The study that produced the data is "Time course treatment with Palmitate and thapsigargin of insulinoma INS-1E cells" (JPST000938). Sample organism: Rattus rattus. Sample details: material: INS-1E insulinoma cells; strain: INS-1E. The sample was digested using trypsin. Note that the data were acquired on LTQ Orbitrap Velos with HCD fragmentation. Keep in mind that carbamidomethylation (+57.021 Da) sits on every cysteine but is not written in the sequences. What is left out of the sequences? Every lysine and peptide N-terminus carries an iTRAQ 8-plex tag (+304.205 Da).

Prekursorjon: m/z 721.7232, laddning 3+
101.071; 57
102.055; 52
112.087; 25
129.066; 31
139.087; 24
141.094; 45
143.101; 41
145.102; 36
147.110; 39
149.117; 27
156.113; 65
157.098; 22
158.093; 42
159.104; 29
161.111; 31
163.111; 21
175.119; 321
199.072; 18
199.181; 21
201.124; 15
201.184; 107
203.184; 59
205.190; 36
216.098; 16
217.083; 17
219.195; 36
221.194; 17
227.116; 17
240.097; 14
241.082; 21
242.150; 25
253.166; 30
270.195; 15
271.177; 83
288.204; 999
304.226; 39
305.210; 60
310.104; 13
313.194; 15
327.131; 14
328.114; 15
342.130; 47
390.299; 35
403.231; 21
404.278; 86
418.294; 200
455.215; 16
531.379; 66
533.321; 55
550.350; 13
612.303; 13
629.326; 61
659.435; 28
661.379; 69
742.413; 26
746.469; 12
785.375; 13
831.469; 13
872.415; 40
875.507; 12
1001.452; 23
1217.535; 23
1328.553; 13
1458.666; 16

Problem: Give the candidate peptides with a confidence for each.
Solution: LLQSEESSSRLPEDIR
Confidence in the match: high

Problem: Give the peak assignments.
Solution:
mz,ion
175.119,y1
288.204,y2
403.231,y3
629.326,y5
742.413,y6
418.294,b1
531.379,b2
659.435,b3
746.469,b4
875.507,b5
158.093,y1-NH3
270.195,y2-H2O
271.177,y2-NH3
612.303,y5-NH3
390.299,a1
199.072,internal SE-H2O
216.098,internal QS
217.083,internal SE
242.150,internal LQ
342.130,internal PED
455.215,internal LPED
101.071,imm. Q
102.055,imm. E
112.087,imm. R-NH3
305.210,cleaved tag

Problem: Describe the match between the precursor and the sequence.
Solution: The theoretical value, m/z 721.7235, yields a relative error of -0.4 ppm.

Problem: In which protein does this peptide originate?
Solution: Cytoskeleton-associated protein 4 (Ckap4, D3ZH41, Rattus norvegicus), residues 336 to 351.